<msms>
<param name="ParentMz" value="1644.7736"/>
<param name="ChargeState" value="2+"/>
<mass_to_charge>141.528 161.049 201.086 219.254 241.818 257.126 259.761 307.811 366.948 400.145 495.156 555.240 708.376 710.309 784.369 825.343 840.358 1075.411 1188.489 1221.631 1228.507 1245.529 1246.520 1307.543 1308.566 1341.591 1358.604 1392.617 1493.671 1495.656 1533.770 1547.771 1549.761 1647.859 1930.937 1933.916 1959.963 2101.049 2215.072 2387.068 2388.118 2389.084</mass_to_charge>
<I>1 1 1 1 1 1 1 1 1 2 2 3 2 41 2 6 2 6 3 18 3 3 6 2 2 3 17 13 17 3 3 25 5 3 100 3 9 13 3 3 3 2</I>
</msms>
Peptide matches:
1. EAMQQADDWLGIPQVITPEEIVDPNVDEH [90%]
Modifications: none; Formula: C143H218N36O51S; Explained intensity: 67%; Neutral mass: 3287.533 Da; Specificity: one end was not made by the enzyme
Peaks accounted for: 201.086 = b2, 257.126 = int. QQ, 400.145 = y3, 555.240 = int. PNVDE, 710.309 = y6, 825.343 = y7, 1075.411 = b9, 1188.489 = b10, 1245.529 = b11, 1358.604 = b12, 1392.617 = y12, 1493.671 = y13, 1930.937 = y17, 2101.049 = y19

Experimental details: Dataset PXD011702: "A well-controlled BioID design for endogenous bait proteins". Organism(s): Homo sapiens. Sample conditions: strain: HCT116; material: cells; treatment: doxorubicin and biotin; dose: doxorubicin 1 µM; biotin 50 µM; time: 24 h; medium: McCoy's 5A with dialyzed FBS; extract: streptavidin enrichment of biotinylated proteins. Enzymatic digestion was performed using trypsin. The experiment used Q Exactive as its mass spectrometer. Fragment m/z values are singly charged equivalents where a charge could be assigned, and as recorded otherwise.